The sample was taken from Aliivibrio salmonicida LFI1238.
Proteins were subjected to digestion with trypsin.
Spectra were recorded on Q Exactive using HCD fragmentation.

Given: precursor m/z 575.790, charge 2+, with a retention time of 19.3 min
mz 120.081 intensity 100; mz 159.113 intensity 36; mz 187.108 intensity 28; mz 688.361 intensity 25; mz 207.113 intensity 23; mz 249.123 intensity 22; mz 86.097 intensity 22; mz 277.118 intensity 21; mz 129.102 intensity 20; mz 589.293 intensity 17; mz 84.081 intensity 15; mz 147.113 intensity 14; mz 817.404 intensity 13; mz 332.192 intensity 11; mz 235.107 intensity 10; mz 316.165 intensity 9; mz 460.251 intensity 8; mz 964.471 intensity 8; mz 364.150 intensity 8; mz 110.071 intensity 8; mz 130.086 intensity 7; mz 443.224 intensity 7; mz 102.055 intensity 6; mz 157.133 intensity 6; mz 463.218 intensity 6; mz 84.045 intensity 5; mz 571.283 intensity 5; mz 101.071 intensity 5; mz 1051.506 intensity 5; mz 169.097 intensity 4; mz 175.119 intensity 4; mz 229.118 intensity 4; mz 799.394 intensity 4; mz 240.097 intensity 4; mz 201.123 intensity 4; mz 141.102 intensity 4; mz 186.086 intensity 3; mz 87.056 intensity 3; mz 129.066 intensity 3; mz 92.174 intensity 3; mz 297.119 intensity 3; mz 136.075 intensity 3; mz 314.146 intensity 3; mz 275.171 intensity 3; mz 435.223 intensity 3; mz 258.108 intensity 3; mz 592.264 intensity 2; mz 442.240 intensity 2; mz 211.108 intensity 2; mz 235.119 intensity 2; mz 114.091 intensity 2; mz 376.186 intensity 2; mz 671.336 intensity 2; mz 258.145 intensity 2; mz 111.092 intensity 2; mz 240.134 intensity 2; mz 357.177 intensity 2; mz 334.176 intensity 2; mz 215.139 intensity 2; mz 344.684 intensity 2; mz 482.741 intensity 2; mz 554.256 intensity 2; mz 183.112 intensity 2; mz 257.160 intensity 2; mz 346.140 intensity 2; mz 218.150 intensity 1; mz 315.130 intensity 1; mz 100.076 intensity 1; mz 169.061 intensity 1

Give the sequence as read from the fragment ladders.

Taking the precursor at m/z 575.790 with its charge of 2+, we get a neutral mass of 1149.565 Da.

y ions, from the C-terminus, starting at water plus a proton (19.018):
y1 147.113: +128.095 = K
y2 275.171: +128.058 = Q
y3 332.192: +57.021 = G
y4 460.251: +128.059 = Q
y5 589.293: +129.042 = E
y6 688.361: +99.068 = V
y7 817.404: +129.043 = E
y8 964.471: +147.067 = F
y9 1051.506: +87.035 = S
From the last y ion up to MH+: 99.07 = V

b-ion series, N-terminus onward, starting at 1.007 (a proton):
b2 187.108: +186.101 = possibly S + V
b3 334.176: +147.068 = F
b4 463.218: +129.042 = E

The peptide assignment is VSFEVEQGQK, for which the calculated mass is 1149.567 Da.

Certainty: confident, 99%
Peak assignments: 147.11 (y1) | 275.17 (y2) | 332.19 (y3) | 460.25 (y4) | 589.29 (y5) | 688.36 (y6) | 344.68 (y6^2) | 817.40 (y7) | 964.47 (y8) | 482.74 (y8^2) | 1051.51 (y9) | 187.11 (b2) | 334.18 (b3) | 463.22 (b4) | 129.10 (y1-H2O) | 130.09 (y1-NH3) | 257.16 (y2-H2O) | 258.15 (y2-NH3) | 442.24 (y4-H2O) | 443.22 (y4-NH3) | 571.28 (y5-H2O) | 671.34 (y6-NH3) | 799.39 (y7-H2O) | 169.10 (b2-H2O) | 316.17 (b3-H2O) | 159.11 (a2) | 435.22 (a4) | 186.09 (int. QG) | 201.12 (int. EV-CO) | 207.11 (int. SF-CO) | 211.11 (int. EV-H2O) | 229.12 (int. EV) | 235.11 (int. SF) | 240.10 (int. EQ-H2O) | 249.12 (int. FE-CO) | 258.11 (int. EQ) | 277.12 (int. FE) | 297.12 (int. EQG-H2O) | 314.15 (int. QGQ) | 315.13 (int. EQG) | 346.14 (int. SFE-H2O) | 357.18 (int. VEQ) | 364.15 (int. SFE) | 376.19 (int. FEV) | 84.05 (Imm-E-H2O) | 84.08 (Imm-K-NH3) | 101.07 (Imm-Q) | 102.06 (Imm-E) | 120.08 (Imm-F)